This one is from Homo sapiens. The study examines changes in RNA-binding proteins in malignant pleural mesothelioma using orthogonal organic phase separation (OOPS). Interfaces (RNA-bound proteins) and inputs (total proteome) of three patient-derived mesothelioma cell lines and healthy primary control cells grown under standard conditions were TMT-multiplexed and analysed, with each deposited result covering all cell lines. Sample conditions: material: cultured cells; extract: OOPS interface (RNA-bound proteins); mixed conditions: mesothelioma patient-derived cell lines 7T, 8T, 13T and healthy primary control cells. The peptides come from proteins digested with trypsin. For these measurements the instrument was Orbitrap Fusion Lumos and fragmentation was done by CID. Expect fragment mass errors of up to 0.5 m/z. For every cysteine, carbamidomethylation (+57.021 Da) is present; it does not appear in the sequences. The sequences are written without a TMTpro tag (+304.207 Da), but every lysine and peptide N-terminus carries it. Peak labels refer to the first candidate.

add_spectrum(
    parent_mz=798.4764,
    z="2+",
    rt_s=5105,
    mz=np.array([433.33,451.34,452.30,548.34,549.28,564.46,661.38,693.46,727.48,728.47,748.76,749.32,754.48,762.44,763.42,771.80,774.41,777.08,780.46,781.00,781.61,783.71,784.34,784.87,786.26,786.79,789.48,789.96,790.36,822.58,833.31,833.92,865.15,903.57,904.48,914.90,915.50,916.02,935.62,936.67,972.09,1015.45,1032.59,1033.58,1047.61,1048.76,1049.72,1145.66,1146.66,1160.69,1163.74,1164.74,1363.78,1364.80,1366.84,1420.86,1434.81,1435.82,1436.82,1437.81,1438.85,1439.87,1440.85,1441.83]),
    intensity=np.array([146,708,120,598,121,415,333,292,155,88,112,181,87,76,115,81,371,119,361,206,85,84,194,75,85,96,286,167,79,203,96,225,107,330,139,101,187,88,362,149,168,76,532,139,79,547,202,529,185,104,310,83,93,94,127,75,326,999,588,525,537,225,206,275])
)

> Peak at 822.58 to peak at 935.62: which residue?
Difference 113.04, in line with leucine or isoleucine (L/I) (residue mass 113.08).

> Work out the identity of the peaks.
451.34 [y1]; 548.34 [b2]; 1048.76 [y6]; 1032.59 [b6]; 1145.66 [b7]; 564.46 [y2]; 774.41 [b4]; 935.62 [y5]; 661.38 [b3]; 903.57 [b5]; 1163.74 [y7]; 693.46 [y3]; 789.48 [p-H2O²⁺]; 822.58 [y4]; 1049.72 [y6 13C]; 936.67 [y5 13C]; 433.33 [b1]; 1033.58 [b6 13C]; 904.48 [b5 13C]; 549.28 [b2 13C]; 452.30 [y1 13C]; 1164.74 [y7 13C]; 1015.45 [b6-NH3]

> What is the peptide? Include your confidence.
QDILEEIK
Certainty: secure